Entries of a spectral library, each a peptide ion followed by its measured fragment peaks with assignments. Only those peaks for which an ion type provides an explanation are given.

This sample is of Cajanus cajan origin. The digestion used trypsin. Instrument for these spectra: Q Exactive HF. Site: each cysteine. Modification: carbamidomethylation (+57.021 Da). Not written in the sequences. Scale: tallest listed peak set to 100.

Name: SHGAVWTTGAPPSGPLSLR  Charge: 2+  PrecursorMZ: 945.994
175.119 8 y1
225.098 48 b2
282.120 24 b3
353.156 41 b4
424.231 8 a5
452.226 38 b5
638.303 8 b6
906.505 8 y9-NH3
923.530 100 y9
968.458 8 b10
994.563 6 y10
1051.588 31 y11
1152.634 43 y12
1253.686 52 y13
1439.760 52 y14
1538.826 10 y15
1666.892 16 y17
Probability correct: 99%

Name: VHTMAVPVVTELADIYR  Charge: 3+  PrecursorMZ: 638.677
136.075 5 Imm-Y
158.092 7 y1-NH3
169.134 30 int(VP-CO)
175.119 35 y1
197.128 34 int(VP)
203.103 8 int(TE-CO)
231.097 24 int(TE)
237.134 29 b2
239.114 6 int(HT)
296.196 6 int(VPV)
300.155 5 int(LAD)
304.132 5 int(TMA)
321.155 22 y2-NH3
338.182 38 b3
368.693 21 b7++
451.266 62 y3
509.280 6 b10-H2O++
512.263 9 a5
522.249 9 b5-H2O
540.259 61 b5
566.292 43 y4
621.318 39 b6-H2O
736.380 6 b7
750.413 100 y6
817.433 9 b8-H2O
835.450 58 b8
861.451 7 y7-H2O
879.455 46 y7
980.502 85 y8
1079.573 38 y9
1178.643 9 y10
Probability correct: 98%

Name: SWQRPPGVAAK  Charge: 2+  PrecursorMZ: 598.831
130.086 69 y1-NH3
143.081 7 int(AA)
147.113 100 y1
159.092 6 Imm-W
200.140 7 y2-H2O
218.150 45 y2
246.124 47 a2
274.119 27 b2
289.187 35 y3
328.166 7 b5++
351.201 7 int(PPGV)
454.740 11 b8++
490.260 18 b9++
530.284 8 a4
558.278 51 b4
639.381 29 y7
795.480 23 y8
809.402 39 b7
880.477 57 a8
891.447 6 b8-NH3
908.474 61 b8
923.540 44 y9
951.520 54 a9
979.510 80 b9
1022.553 65 a10
1050.545 52 b10
Probability correct: 99%

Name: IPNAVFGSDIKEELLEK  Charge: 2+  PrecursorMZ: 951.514
183.150 10 a2
258.144 11 y2-H2O
276.155 17 y2
283.140 87 int(PNA)
382.208 57 int(PNAV)
389.239 10 y3
396.224 35 b4
467.298 19 a5
495.292 14 b5
760.409 11 y6
894.978 13 y16++
895.477 16 y16++ isotope
1001.594 14 y8
1203.650 10 y10
1260.668 40 y11
1407.737 100 y12
Probability correct: 99%